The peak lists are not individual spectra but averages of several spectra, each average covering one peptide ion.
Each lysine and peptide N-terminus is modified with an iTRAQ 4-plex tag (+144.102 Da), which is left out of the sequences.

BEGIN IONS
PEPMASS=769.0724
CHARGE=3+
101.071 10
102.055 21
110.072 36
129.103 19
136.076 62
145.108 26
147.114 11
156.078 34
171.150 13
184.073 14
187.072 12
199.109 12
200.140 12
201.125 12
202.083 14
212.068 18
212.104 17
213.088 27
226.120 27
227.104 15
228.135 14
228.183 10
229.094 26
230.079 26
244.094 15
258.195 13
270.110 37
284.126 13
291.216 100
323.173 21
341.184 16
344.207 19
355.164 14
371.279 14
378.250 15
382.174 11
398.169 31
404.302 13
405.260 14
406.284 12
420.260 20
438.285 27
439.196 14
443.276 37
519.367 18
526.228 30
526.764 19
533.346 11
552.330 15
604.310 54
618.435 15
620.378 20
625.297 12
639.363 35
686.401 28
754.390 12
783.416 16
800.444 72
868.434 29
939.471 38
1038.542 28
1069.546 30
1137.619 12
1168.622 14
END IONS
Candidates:
* LISNNNPDGVVVANDSNFK (almost certain, 99%)
PTMs: only the fixed ones
Chemical formula: C94[13C]6H161N27[15N]2O33
Monoisotopic mass: 2304.1954 Da
Residues whose order the peaks leave open: S3-N5, P7-G9
Peak annotations:
intact tag 145.108
b1 258.195
int(PDG) 270.110
y1 291.216
b2 371.279
y2 438.285
y3 552.330
y4 639.363
b5 686.401
y5 754.390
b6-NH3 783.416
b6 800.444
y6 868.434
y7 939.471
y8 1038.542
b9 1069.546
y9 1137.619
b10 1168.622

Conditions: Sample origin: Plasmodium falciparum. MS/MS fragmentation: HCD.